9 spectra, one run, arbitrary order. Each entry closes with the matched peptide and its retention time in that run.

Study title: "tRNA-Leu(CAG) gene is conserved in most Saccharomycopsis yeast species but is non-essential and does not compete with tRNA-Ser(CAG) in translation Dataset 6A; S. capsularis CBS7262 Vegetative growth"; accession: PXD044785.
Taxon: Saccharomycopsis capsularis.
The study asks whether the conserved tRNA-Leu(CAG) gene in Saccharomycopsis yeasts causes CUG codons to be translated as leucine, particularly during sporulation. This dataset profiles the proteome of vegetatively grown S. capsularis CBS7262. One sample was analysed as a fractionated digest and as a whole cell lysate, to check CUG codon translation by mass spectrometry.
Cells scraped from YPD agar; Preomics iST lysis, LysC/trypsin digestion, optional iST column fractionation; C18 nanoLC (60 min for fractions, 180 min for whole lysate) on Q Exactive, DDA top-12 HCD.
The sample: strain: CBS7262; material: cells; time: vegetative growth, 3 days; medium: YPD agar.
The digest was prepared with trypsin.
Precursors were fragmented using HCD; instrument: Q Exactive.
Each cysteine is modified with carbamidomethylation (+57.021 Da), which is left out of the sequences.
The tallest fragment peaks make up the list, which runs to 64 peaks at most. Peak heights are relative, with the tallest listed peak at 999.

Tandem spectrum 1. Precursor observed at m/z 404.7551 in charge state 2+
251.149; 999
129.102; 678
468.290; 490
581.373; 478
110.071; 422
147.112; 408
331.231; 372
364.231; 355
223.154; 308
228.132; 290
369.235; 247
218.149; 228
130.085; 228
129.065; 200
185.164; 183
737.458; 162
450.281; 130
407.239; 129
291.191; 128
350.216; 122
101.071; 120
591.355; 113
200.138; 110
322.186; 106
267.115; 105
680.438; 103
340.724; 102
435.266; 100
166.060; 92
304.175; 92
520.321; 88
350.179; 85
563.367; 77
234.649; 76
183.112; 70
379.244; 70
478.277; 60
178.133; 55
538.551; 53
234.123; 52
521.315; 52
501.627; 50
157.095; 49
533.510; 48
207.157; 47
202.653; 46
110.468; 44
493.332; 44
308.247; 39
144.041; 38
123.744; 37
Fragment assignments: {"101.071": "a2", "110.071": "immonium H", "129.065": "b2", "129.102": "y1-H2O", "130.085": "y1-NH3", "147.112": "y1", "157.095": "internal GV", "200.138": "a3", "218.149": "y2", "223.154": "internal IH-CO", "228.132": "b3", "234.649": "y4++", "251.149": "internal IH", "291.191": "y5++", "322.186": "internal HLA", "331.231": "y3", "340.724": "y6++", "350.216": "internal VIH", "364.231": "internal IHL", "369.235": "y7++", "407.239": "internal GVIH", "435.266": "internal IHLA", "450.281": "y4-H2O", "468.290": "y4", "478.277": "b5", "563.367": "a6", "581.373": "y5", "591.355": "b6", "680.438": "y6", "737.458": "y7"}
Matches:
  AGVIHLAK: 99%
Elution time: 23.6 minutes

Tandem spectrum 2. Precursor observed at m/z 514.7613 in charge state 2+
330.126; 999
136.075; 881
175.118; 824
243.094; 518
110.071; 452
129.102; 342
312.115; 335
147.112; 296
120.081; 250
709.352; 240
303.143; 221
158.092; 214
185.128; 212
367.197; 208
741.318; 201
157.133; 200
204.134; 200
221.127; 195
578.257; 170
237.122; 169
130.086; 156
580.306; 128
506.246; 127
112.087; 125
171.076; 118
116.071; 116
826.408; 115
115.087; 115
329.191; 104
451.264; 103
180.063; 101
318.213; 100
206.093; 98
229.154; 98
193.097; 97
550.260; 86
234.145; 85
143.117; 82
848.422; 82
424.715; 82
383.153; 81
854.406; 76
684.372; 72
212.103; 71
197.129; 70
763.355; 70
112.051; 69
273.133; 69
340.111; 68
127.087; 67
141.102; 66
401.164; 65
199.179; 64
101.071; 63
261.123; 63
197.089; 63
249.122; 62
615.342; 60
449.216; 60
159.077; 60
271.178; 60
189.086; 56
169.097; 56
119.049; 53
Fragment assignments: {"112.087": "immonium R-NH3", "136.075": "immonium Y", "158.092": "y1-NH3", "175.118": "y1", "271.178": "y2-NH3", "303.143": "b2-NH3", "424.715": "y6-NH3++", "449.216": "b3", "451.264": "y3", "506.246": "p-NH3++", "550.260": "a4", "578.257": "b4", "580.306": "y4", "709.352": "y5", "741.318": "b5", "826.408": "a6", "848.422": "y6-NH3", "854.406": "b6"}
Matches:
  YREEYLR: 99%
Elution time: 28.2 minutes

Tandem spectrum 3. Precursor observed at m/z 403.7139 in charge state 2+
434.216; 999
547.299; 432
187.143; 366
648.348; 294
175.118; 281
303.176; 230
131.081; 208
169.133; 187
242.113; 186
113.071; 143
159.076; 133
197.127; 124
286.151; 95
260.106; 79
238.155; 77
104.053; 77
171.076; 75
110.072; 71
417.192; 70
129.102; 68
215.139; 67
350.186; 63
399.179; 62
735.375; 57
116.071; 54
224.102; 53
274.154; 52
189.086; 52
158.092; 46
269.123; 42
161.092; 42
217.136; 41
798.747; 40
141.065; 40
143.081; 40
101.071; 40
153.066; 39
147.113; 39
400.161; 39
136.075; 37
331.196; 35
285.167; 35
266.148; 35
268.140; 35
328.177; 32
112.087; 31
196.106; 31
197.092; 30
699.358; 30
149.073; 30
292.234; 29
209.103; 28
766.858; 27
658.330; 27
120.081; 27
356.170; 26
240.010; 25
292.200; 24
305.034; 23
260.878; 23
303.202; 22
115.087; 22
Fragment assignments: {"101.071": "immonium Q", "104.053": "immonium M", "112.087": "immonium R-NH3", "131.081": "a2", "141.065": "b2-H2O", "158.092": "y1-NH3", "159.076": "b2", "161.092": "internal ST-CO", "171.076": "internal ST-H2O", "175.118": "y1", "187.143": "internal TI-CO", "189.086": "internal ST", "197.127": "internal TI-H2O", "215.139": "internal TI", "242.113": "b3-H2O", "260.106": "internal MQ", "274.154": "y4++", "285.167": "y2-H2O", "286.151": "y2-NH3", "303.176": "y2", "417.192": "y3-NH3", "434.216": "y3", "547.299": "y4", "648.348": "y5", "735.375": "y6"}
Matches:
  ASTIMQR: 99%
Elution time: 16.1 minutes

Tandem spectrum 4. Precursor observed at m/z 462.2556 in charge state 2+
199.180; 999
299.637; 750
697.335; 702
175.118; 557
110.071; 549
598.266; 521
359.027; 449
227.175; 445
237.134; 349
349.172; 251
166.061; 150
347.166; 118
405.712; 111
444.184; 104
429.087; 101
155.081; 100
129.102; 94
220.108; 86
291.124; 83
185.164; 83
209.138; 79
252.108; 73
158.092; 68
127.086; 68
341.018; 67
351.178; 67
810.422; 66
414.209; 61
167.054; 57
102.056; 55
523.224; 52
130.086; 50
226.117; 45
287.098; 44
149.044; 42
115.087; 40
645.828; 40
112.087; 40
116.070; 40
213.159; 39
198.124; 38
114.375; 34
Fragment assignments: {"110.071": "immonium H", "112.087": "immonium R-NH3", "158.092": "y1-NH3", "175.118": "y1", "185.164": "internal IV-CO", "199.180": "a2", "209.138": "internal VH-CO", "213.159": "internal IV", "227.175": "b2", "237.134": "internal VH", "252.108": "internal HN", "287.098": "internal NGD", "291.124": "y5-NH3++", "299.637": "y5++", "347.166": "y3", "349.172": "y6++", "351.178": "internal VHN", "405.712": "y7++", "444.184": "y4-NH3", "598.266": "y5", "697.335": "y6", "810.422": "y7"}
Matches:
  IIVHNGDR: 95%
Elution time: 9.2 minutes

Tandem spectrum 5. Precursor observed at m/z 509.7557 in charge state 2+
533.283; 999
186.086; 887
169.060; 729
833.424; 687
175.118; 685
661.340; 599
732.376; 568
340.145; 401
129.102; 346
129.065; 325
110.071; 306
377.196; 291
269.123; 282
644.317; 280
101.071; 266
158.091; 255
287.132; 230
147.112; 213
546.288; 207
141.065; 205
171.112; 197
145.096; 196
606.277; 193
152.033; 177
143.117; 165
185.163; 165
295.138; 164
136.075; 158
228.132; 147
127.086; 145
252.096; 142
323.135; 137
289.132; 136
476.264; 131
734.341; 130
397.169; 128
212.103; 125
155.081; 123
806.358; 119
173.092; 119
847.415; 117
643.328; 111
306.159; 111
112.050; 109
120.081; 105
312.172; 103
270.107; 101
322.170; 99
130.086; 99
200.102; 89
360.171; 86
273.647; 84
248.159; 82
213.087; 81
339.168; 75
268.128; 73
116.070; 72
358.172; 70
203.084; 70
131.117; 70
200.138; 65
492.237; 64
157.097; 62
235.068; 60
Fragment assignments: {"101.071": "immonium Q", "129.102": "internal GV-CO", "143.117": "internal VA-CO", "145.096": "internal TA-CO", "155.081": "internal TA-H2O", "157.097": "internal GV", "158.091": "a2", "169.060": "b2-NH3", "171.112": "internal VA", "173.092": "internal TA", "175.118": "y1", "186.086": "b2", "200.102": "internal AQ", "203.084": "internal AM", "228.132": "internal GVA", "269.123": "b3-H2O", "270.107": "b3-NH3", "287.132": "b3", "289.132": "y2-NH3", "306.159": "y2", "358.172": "b4", "360.171": "y3-NH3", "377.196": "y3", "476.264": "y4", "533.283": "y5", "644.317": "y6-NH3", "661.340": "y6", "732.376": "y7", "833.424": "y8"}
Matches:
  GQTAQGVAMR: 99%
Elution time: 18.6 minutes

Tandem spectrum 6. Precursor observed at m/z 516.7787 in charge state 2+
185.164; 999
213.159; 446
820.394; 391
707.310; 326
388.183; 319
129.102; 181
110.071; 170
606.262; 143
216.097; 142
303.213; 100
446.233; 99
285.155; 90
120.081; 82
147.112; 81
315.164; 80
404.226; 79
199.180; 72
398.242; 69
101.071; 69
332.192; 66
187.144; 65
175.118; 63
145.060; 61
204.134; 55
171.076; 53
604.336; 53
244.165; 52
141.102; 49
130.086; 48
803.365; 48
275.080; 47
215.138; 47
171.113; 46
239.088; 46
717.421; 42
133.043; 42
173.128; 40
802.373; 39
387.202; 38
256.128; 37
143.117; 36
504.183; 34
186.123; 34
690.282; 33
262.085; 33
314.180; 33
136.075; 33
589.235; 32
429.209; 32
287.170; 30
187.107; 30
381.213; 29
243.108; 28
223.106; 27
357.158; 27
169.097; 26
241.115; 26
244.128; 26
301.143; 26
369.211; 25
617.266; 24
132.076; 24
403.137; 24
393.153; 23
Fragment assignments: {"101.071": "immonium Q", "129.102": "y1-H2O", "130.086": "y1-NH3", "133.043": "immonium C(cam)", "147.112": "y1", "185.164": "a2", "186.123": "y2-H2O", "187.107": "y2-NH3", "187.144": "internal IT-CO", "204.134": "y2", "213.159": "b2", "215.138": "internal IT", "243.108": "internal NQ", "262.085": "internal TC", "275.080": "internal CN", "314.180": "y3-H2O", "315.164": "y3-NH3", "332.192": "y3", "403.137": "internal CNQ", "429.209": "y4-NH3", "446.233": "y4", "504.183": "internal TCNQ", "589.235": "y5-NH3", "606.262": "y5", "690.282": "y6-NH3", "707.310": "y6", "803.365": "y7-NH3", "820.394": "y7"}
Matches:
  VIITCNQGK: 99%
Elution time: 22.9 minutes

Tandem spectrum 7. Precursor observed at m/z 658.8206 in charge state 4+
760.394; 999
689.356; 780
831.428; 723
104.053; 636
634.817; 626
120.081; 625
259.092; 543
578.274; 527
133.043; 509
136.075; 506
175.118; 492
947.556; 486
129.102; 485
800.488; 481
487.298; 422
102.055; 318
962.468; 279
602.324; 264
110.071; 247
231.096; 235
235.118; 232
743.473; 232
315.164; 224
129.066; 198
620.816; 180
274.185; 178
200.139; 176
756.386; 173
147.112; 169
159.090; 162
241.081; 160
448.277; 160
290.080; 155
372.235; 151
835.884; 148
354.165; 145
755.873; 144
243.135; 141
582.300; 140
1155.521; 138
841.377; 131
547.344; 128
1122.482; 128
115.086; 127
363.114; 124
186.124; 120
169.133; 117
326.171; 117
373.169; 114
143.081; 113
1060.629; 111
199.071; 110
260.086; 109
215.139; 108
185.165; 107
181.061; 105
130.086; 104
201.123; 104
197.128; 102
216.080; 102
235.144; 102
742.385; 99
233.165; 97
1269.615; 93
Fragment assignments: {"102.055": "immonium E", "104.053": "immonium M", "110.071": "immonium H", "115.086": "internal AA-CO", "133.043": "immonium C(cam)", "136.075": "immonium Y", "143.081": "internal AA", "175.118": "y1", "200.139": "b2", "201.123": "internal IS", "215.139": "internal IE-CO", "235.118": "internal PH", "243.135": "internal IE", "260.086": "internal SGD", "274.185": "y2", "290.080": "internal EC", "315.164": "b3", "363.114": "internal CMA", "373.169": "internal ISGD", "487.298": "y4", "578.274": "b11++", "582.300": "internal PHAYI", "602.324": "y5", "634.817": "b12++", "689.356": "y6", "742.385": "y7-H2O", "755.873": "b14++", "760.394": "y7", "831.428": "y8", "835.884": "b15++", "962.468": "y9", "1122.482": "y10", "1155.521": "b11"}
Matches:
  AKDPHAYISGDIIECMAASDNVVR: 99%
Elution time: 110.1 minutes

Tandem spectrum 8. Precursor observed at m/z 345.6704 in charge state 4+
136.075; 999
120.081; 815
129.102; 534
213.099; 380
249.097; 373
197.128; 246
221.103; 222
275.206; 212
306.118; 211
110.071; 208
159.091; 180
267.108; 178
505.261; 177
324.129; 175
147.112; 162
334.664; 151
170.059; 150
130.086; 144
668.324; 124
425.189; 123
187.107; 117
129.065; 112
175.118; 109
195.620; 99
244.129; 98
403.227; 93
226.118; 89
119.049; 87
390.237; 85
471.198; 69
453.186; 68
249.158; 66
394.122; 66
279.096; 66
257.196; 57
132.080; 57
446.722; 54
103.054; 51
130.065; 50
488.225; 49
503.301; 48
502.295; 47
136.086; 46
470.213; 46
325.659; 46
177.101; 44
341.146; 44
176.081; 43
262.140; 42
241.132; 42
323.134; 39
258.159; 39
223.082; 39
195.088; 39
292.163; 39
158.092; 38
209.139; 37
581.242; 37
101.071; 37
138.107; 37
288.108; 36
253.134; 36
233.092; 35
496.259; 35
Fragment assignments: {"101.071": "immonium Q", "110.071": "immonium H", "120.081": "immonium F", "129.102": "y1-H2O", "130.086": "y1-NH3", "136.075": "immonium Y", "138.107": "y2++", "147.112": "y1", "187.107": "y3-NH3++", "195.088": "internal HG", "195.620": "y3++", "244.129": "y4-H2O++", "249.097": "b2-H2O", "253.134": "y4++", "257.196": "y2-H2O", "267.108": "b2", "275.206": "y2", "279.096": "internal YD", "306.118": "b3-H2O", "324.129": "b3", "325.659": "y5-H2O++", "334.664": "y5++", "390.237": "y3", "394.122": "internal YDD", "446.722": "y7-NH3++", "453.186": "b4-H2O", "470.213": "internal HGFQ", "471.198": "b4", "505.261": "y4", "581.242": "b5-H2O", "668.324": "y5"}
Matches:
  EHGFQIYDDKK: 99%
Elution time: 35.3 minutes

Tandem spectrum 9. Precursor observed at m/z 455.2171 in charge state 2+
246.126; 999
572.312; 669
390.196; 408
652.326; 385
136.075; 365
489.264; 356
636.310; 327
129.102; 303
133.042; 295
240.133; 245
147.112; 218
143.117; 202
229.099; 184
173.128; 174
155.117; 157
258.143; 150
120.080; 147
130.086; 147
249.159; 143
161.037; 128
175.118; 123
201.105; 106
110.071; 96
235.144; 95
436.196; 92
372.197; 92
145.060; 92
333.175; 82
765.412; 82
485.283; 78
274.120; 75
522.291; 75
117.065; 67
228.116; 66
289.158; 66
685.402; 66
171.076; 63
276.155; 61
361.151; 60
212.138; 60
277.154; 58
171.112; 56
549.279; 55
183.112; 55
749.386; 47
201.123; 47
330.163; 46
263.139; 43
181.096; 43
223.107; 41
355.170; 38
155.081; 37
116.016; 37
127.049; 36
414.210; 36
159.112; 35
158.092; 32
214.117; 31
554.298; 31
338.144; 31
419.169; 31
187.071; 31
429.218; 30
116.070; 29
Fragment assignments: {"133.042": "a1", "158.092": "y1-NH3", "175.118": "y1", "246.126": "a2", "274.120": "b2", "289.158": "y2", "361.151": "b3", "372.197": "y3-CH4SO", "419.169": "y3-NH3", "436.196": "y3", "485.283": "y4-CH4SO", "549.279": "y4", "572.312": "y5-CH4SO", "636.310": "y5", "749.386": "y6"}
Matches:
  CISIM(ox)NR: 99%
Elution time: 27.5 minutes